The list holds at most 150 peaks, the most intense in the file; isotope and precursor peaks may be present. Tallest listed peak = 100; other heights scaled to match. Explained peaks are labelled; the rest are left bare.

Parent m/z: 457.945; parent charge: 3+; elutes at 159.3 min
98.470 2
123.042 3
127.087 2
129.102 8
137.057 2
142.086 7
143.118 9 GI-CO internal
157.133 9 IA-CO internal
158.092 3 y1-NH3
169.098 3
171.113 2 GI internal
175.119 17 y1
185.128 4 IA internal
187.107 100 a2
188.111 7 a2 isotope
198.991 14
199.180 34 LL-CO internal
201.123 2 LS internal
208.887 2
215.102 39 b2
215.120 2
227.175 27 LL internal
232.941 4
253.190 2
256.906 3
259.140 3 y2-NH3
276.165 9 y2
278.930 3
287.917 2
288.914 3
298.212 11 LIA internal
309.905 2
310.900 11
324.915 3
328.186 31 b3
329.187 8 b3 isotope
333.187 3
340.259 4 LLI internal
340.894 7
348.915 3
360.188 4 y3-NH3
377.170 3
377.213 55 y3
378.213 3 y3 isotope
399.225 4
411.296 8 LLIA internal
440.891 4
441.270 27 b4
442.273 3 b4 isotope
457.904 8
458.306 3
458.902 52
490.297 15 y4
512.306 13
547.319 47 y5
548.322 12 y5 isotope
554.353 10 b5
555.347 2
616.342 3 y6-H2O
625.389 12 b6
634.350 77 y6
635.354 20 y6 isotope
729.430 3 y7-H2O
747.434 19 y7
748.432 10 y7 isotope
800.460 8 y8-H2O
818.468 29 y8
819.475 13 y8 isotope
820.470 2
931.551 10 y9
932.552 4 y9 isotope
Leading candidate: DVLLIALSGITTR 0.99
Elemental formula: C61H110N16O19 | Calculated mass: 1370.8133 Da | Share of listed intensity explained: 79% | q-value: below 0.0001 | Measured neutral mass: 1370.813 Da | Stretches of unproven order: D1-V2

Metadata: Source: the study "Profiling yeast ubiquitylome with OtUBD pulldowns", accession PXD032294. Species of origin: Saccharomyces cerevisiae. Conditions of this sample: material: whole cell lysate, affinity pulldown eluate; medium: YPD; time: mid-exponential phase. Protein cleavage by trypsin. MS instrument: Q Exactive.